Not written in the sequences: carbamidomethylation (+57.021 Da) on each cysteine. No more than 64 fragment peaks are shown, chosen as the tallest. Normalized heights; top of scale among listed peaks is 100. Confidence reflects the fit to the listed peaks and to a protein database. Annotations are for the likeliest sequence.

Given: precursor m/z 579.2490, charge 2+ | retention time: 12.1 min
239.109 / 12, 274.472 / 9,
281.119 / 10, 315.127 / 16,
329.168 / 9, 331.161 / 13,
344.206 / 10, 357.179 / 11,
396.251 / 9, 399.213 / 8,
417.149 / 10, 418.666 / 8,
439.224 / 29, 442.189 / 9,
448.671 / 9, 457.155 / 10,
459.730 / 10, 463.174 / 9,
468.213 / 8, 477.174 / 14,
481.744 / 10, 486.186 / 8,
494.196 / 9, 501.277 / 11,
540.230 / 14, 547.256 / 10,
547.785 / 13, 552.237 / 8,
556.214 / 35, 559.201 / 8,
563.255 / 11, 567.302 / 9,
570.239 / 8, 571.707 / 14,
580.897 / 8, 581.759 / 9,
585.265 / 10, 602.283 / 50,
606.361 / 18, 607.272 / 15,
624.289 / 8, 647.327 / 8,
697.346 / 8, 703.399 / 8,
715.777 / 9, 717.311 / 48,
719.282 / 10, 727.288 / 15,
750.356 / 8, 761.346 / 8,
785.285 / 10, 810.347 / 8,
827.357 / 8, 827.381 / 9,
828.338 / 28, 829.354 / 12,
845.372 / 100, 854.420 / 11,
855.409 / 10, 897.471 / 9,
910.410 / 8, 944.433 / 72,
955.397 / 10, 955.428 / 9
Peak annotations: none made
Top hit: not identified
Neutral mass: 1156.483 Da

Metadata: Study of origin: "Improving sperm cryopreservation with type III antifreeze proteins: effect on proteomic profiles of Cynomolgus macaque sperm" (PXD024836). Conditions of this sample: organism: Macaca fascicularis; material: sperm. The digest was prepared with trypsin. The instrument in this experiment was timsTOF Pro.